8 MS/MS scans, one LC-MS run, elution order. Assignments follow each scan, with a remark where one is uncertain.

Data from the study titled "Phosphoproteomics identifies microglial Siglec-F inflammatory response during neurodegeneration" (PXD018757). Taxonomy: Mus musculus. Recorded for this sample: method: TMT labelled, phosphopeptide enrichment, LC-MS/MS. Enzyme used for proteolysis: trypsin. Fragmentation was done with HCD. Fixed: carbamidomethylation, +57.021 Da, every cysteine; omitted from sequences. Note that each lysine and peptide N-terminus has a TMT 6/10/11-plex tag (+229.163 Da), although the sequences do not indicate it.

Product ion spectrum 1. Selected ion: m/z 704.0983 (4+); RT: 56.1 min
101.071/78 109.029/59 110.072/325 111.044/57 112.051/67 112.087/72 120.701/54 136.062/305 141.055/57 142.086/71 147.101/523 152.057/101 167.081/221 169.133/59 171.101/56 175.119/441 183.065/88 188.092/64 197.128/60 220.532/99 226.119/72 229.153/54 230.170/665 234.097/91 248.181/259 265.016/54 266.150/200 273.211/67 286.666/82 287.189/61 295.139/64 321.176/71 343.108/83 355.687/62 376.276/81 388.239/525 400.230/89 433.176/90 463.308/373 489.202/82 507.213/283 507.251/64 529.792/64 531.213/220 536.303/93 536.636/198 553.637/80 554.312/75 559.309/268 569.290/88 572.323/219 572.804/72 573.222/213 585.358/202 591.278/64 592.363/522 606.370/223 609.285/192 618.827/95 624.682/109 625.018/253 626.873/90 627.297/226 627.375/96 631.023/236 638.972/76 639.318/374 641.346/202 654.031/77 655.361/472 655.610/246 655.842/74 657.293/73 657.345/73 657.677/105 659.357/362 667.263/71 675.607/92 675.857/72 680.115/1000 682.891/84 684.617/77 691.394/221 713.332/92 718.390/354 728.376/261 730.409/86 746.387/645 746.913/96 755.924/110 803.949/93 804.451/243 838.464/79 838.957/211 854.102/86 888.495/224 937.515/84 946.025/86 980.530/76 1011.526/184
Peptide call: GTPSSSPVS[Phospho]PQES[Phospho]PKHESK 98%
Identified fragments: 376.276 = y1 +K, 463.308 = y2 +S, 592.363 = y6²⁺, 675.857 = y7²⁺ +S[Phospho], 287.189 = b1 +G, 388.239 = b2 +T, 572.323 = b4 +PS, 659.357 = b5 +S, 746.387 = b6 +S, 626.873 = y7-H3PO4²⁺, 691.394 = y8-H3PO4²⁺, 803.949 = y10-H3PO4²⁺, 554.312 = b4-H2O, 641.346 = b5-H2O, 728.376 = b6-H2O, 1011.526 = b9-H3PO4, 718.390 = a6, 101.071 = immonium Q, 110.072 = immonium H, 230.170 = whole tag, 627.375 = y7-H3PO4²⁺ 13C

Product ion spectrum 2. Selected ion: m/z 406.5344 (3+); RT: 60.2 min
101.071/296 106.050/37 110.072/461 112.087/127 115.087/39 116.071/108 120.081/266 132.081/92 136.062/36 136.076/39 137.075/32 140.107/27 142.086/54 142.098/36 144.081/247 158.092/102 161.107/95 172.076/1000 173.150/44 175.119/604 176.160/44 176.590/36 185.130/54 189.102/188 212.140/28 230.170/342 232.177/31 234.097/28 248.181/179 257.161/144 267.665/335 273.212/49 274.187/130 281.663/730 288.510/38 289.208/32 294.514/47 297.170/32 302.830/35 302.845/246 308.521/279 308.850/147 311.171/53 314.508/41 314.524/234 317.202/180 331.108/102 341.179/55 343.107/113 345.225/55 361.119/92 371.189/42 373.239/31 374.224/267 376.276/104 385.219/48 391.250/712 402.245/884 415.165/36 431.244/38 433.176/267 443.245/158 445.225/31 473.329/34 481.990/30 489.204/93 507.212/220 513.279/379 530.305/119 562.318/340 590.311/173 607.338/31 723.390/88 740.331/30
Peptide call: SGS[Phospho]FQGAVR 99%
Identified fragments: 175.119 = y1 +R, 274.187 = y2 +V, 345.225 = y3 +A, 402.245 = y4 +G, 530.305 = y5 +Q, 317.202 = b1 +S, 374.224 = b2 +G, 158.092 = y1-NH3, 257.161 = y2-NH3, 385.219 = y4-NH3, 513.279 = y5-NH3, 443.245 = b3-H3PO4, 590.311 = b4-H3PO4, 289.208 = a1, 101.071 = immonium Q, 112.087 = immonium R-NH3, 120.081 = immonium F, 230.170 = whole tag

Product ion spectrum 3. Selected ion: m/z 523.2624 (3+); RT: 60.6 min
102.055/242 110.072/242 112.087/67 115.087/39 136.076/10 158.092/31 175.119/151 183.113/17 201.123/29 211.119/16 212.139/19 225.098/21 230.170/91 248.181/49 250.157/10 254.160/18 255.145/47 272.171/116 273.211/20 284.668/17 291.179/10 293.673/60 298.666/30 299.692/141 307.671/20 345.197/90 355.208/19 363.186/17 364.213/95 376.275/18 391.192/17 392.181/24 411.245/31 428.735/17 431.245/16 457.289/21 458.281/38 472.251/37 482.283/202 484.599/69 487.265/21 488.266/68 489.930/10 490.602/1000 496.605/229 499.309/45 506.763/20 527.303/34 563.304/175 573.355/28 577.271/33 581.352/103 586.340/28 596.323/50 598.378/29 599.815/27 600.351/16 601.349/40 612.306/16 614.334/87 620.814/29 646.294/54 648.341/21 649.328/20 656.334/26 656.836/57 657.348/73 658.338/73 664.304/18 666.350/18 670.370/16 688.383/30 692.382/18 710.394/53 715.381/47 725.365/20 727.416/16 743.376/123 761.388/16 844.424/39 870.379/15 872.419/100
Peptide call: HGS[Phospho]VS[Phospho]IVVGAPR 60%
Identified fragments: 499.309 = y5, 250.157 = y5²⁺, 598.378 = y6 +V, 299.692 = y6²⁺, 482.283 = y5-NH3, 581.352 = y6-NH3, 291.179 = y6-NH3²⁺, 110.072 = immonium H

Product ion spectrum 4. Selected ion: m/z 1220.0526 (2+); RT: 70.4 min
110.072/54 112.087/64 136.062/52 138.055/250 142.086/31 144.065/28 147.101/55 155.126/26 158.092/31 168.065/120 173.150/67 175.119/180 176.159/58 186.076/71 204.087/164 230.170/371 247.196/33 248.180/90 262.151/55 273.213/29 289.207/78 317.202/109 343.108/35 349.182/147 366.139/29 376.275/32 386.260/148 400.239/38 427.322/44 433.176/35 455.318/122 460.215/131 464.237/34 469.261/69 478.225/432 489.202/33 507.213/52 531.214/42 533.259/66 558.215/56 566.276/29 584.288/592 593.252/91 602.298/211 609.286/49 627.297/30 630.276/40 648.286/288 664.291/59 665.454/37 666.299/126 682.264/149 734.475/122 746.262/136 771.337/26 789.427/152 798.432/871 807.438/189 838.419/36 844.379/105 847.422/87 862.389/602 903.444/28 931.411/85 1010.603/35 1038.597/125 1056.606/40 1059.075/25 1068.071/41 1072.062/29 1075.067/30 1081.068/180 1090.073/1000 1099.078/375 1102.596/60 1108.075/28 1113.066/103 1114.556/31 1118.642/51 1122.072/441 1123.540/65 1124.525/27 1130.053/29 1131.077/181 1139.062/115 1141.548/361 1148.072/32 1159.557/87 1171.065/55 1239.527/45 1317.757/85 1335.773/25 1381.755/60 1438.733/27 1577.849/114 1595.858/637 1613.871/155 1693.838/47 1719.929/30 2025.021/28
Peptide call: SM[Oxidation]S[Phospho]DPKPLS[Phospho]PTADESSR 99%
Identified fragments: 175.119 = y1 +R, 262.151 = y2 +S, 349.182 = y3 +S, 478.225 = y4 +E, 593.252 = y5 +D, 664.291 = y6 +A, 862.389 = y8 +PT, 1239.527 = y11 +PLS[Phospho], 1693.838 = y13 +PK, 847.422 = y13²⁺, 317.202 = b1 +S, 464.237 = b2 +M[Oxidation], 746.262 = b4 +S[Phospho]D, 158.092 = y1-NH3, 460.215 = y4-H2O, 844.379 = y8-H2O, 931.411 = y9-H3PO4, 1141.548 = y11-H3PO4, 1595.858 = y13-H3PO4, 798.432 = y13-H3PO4²⁺, 838.419 = y13-H2O²⁺, 400.239 = b2-CH4SO, 533.259 = b3-H3PO4, 648.286 = b4-H3PO4, 682.264 = b4-CH4SO, 1102.596 = b6-H3PO4, 289.207 = a1, 1171.065 = precursor-H3PO4²⁺, 665.454 = int PKPL, 112.087 = immonium R-NH3, 230.170 = whole tag

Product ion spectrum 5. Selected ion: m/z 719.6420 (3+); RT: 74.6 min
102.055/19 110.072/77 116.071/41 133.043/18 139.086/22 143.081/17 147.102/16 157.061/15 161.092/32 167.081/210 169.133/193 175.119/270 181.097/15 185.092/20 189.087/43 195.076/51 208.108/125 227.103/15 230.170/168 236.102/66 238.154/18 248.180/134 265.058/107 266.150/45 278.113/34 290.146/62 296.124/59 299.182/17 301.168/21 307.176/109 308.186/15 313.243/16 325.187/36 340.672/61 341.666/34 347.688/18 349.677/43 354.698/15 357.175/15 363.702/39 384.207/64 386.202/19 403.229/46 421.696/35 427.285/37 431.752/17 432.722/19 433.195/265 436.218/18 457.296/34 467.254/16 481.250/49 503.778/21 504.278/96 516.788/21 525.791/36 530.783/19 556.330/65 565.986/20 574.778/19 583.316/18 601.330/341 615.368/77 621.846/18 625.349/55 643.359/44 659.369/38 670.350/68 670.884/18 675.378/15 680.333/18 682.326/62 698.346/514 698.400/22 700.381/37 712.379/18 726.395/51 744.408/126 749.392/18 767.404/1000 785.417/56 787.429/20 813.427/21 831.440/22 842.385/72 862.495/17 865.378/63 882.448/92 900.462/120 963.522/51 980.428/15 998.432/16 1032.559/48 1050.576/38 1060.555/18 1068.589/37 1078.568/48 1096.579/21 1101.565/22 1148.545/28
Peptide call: VQLCGAGS[Phospho]S[Phospho]PEPEHGSR 90%
Identified fragments: 175.119 = y1 +R, 682.326 = y6, 341.666 = y6²⁺, 457.296 = b2 +VQ, 787.429 = b5 +LCG, 102.055 = immonium E, 110.072 = immonium H, 133.043 = immonium C(cam), 230.170 = whole tag

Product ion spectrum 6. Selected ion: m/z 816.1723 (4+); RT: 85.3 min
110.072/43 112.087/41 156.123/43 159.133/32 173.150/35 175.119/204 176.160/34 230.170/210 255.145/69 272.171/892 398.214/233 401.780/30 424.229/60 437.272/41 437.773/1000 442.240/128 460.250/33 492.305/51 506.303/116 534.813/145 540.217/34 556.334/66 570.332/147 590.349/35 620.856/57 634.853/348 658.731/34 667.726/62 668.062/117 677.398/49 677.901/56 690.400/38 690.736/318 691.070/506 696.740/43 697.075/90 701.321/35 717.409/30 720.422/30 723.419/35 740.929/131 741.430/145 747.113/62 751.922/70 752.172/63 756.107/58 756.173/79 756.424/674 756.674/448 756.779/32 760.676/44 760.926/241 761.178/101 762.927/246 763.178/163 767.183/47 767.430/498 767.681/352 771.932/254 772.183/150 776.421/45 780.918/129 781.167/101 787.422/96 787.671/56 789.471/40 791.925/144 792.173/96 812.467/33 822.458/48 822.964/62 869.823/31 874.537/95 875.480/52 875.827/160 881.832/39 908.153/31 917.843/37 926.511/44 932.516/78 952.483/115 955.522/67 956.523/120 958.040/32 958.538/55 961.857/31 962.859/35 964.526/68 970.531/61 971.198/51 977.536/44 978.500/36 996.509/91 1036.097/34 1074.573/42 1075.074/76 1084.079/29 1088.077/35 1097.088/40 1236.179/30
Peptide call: AKTDHGAEIVYKS[Phospho]PVVSGDTS[Phospho]PR 85%; alternatively AKTDHGAEIVYKS[Phospho]PVVSGDT[Phospho]SPR 5%
Same sequence; the site is what is uncertain.
Identified fragments, taking the likeliest candidate: 175.119 = y1 +R, 272.171 = y2 +P, 540.217 = y4 +TS[Phospho], 874.537 = b4, 437.773 = b4²⁺, 506.303 = b5²⁺ +H, 534.813 = b6²⁺ +G, 570.332 = b7²⁺ +A, 634.853 = b8²⁺ +E, 740.929 = b10²⁺ +IV, 822.458 = b11²⁺ +Y, 667.726 = b12³⁺ +K, 908.153 = b19³⁺, 255.145 = y2-NH3, 442.240 = y4-H3PO4, 701.321 = y7-H3PO4, 996.509 = y10-H3PO4, 110.072 = immonium H, 112.087 = immonium R-NH3, 230.170 = whole tag, 668.062 = b12³⁺ 13C, 741.430 = b10²⁺ 13C, 822.964 = b11²⁺ 13C

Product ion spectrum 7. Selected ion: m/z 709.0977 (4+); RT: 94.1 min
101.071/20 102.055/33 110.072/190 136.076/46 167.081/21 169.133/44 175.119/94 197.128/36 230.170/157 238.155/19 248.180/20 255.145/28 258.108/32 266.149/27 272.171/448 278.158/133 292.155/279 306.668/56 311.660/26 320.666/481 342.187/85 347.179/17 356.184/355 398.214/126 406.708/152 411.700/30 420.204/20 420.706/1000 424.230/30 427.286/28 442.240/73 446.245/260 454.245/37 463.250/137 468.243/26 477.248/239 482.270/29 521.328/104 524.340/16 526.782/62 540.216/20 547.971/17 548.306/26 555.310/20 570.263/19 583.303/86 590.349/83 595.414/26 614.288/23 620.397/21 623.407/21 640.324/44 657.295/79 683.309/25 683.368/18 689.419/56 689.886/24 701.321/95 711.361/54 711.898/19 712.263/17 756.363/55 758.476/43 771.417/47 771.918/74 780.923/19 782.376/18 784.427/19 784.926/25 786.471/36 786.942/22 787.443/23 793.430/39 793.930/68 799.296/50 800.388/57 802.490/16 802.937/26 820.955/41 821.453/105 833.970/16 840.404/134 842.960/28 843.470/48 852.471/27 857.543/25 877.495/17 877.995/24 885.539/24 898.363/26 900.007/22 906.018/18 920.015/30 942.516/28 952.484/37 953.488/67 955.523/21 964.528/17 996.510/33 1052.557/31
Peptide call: TDHGAEIVYKS[Phospho]PVVSGDTS[Phospho]PR 90%; alternatively TDHGAEIVYKS[Phospho]PVVSGDT[Phospho]SPR 5%
Same sequence; the site is what is uncertain.
Identified fragments, taking the likeliest candidate: 175.119 = y1 +R, 272.171 = y2 +P, 540.216 = y4 +TS[Phospho], 712.263 = y6 +GD, 799.296 = y7 +S, 898.363 = y8 +V, 446.245 = b2 +TD, 583.303 = b3 +H, 292.155 = b3²⁺, 640.324 = b4 +G, 320.666 = b4²⁺, 711.361 = b5 +A, 356.184 = b5²⁺, 840.404 = b6 +E, 420.706 = b6²⁺, 953.488 = b7 +I, 477.248 = b7²⁺, 1052.557 = b8 +V, 526.782 = b8²⁺, 786.942 = b10²⁺ +YK, 255.145 = y2-NH3, 442.240 = y4-H3PO4, 614.288 = y6-H3PO4, 701.321 = y7-H3PO4, 800.388 = y8-H3PO4, 996.510 = y10-H3PO4, 311.660 = b4-H2O²⁺, 347.179 = b5-H2O²⁺, 411.700 = b6-H2O²⁺, 468.243 = b7-H2O²⁺, 821.453 = b11-H3PO4²⁺, 555.310 = a3, 683.368 = a5, 169.133 = int PV-CO, 197.128 = int PV, 258.108 = int GAE, 521.328 = int YK, 620.397 = int VYK, 102.055 = immonium E, 110.072 = immonium H, 136.076 = immonium Y, 230.170 = whole tag, 787.443 = b10²⁺ 13C

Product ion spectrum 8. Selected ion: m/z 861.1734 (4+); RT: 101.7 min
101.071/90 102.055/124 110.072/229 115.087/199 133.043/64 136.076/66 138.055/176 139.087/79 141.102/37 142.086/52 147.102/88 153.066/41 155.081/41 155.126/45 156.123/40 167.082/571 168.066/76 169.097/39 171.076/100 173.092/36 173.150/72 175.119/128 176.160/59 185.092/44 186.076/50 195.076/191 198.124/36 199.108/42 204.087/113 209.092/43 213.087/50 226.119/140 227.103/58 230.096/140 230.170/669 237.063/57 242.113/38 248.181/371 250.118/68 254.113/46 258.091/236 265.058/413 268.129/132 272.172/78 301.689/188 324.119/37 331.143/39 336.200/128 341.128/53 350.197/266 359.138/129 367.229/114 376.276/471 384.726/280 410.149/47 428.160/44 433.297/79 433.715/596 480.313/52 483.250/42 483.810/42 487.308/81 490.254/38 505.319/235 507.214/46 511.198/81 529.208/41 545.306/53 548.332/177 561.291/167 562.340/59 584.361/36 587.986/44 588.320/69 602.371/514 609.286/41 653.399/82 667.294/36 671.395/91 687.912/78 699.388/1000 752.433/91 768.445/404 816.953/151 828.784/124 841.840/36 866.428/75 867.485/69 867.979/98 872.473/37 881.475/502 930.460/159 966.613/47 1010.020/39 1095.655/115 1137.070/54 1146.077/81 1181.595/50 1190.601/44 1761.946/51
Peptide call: HIKEEPLS[Phospho]EEEPCTSTAVPS[Phospho]PEK 99%
Identified fragments: 376.276 = y1 +K, 505.319 = y2 +E, 602.371 = y3 +P, 301.689 = y3²⁺, 866.428 = y5 +PS[Phospho], 433.715 = y5²⁺, 483.250 = y6²⁺ +V, 367.229 = b1 +H, 480.313 = b2 +I, 966.613 = b4 +KE, 483.810 = b4²⁺, 1095.655 = b5 +E, 548.332 = b5²⁺, 653.399 = b7²⁺ +PL, 930.460 = b11²⁺, 487.308 = y2-H2O, 584.361 = y3-H2O, 671.395 = y4-H3PO4, 336.200 = y4-H3PO4²⁺, 768.445 = y5-H3PO4, 384.726 = y5-H3PO4²⁺, 687.912 = b8-H3PO4²⁺, 752.433 = b9-H3PO4²⁺, 816.953 = b10-H3PO4²⁺, 1761.946 = b11-H3PO4, 881.475 = b11-H3PO4²⁺, 1010.020 = b13-H3PO4²⁺, 341.128 = int PCT-H2O, 359.138 = int PCT, 102.055 = immonium E, 110.072 = immonium H, 133.043 = immonium C(cam), 230.170 = whole tag